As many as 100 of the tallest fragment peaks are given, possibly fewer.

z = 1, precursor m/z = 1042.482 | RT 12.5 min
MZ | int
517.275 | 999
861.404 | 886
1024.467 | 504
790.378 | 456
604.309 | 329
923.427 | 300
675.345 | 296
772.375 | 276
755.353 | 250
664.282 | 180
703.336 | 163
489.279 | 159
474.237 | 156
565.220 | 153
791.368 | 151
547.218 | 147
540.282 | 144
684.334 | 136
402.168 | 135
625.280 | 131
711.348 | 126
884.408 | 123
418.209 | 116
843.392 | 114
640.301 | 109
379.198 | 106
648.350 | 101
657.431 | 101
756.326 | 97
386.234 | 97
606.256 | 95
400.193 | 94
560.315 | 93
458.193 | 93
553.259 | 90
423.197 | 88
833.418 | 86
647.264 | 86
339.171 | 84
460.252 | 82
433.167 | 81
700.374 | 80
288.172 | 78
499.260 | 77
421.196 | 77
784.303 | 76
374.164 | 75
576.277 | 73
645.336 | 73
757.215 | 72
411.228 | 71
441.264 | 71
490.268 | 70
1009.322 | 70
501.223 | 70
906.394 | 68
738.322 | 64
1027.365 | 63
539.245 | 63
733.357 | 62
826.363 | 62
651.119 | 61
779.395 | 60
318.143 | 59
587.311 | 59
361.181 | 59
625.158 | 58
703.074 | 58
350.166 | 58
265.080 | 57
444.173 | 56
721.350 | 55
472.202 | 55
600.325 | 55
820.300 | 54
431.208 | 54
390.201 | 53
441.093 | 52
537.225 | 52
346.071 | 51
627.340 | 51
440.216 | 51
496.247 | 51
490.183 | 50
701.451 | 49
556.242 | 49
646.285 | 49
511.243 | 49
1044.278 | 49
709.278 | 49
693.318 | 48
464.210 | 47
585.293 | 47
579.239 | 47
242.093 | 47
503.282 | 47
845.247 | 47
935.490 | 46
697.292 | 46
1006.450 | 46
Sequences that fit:
- GTKMVSADAY (99%)
PTMs: none; Cleavages seen: 8 of 9; Neutral mass: 1041.475 Da; Order taken from the database: G1-T2
Interpreted peaks: 318.143 -> internal-MVS; 418.209 -> b4+; 460.252 -> internal-TKMV; 489.279 -> a5+; 499.260 -> b5-H2O+; 517.275 -> b5+; 604.309 -> b6+; 625.280 -> y6+; 675.345 -> b7+; 738.322 -> y7-H2O+; 756.326 -> y7+; 772.375 -> b8-H2O+; 790.378 -> b8+; 791.368 -> b8+ 13C; 833.418 -> a9+; 843.392 -> b9-H2O+; 861.404 -> b9+; 884.408 -> y8+; 1024.467 -> p-H2O+

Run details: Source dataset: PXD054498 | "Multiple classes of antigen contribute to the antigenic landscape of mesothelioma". Species of origin: Homo sapiens. Conditions of this sample: material: pleural effusion cells; clinical group: epithelioid malignant pleural mesothelioma; extract: HLA class I peptides (W6/32 immunoprecipitation). Keep in mind that nobody digested this sample with a protease before measuring it. The instrument in this experiment was Bruker Daltonics timsTOF series.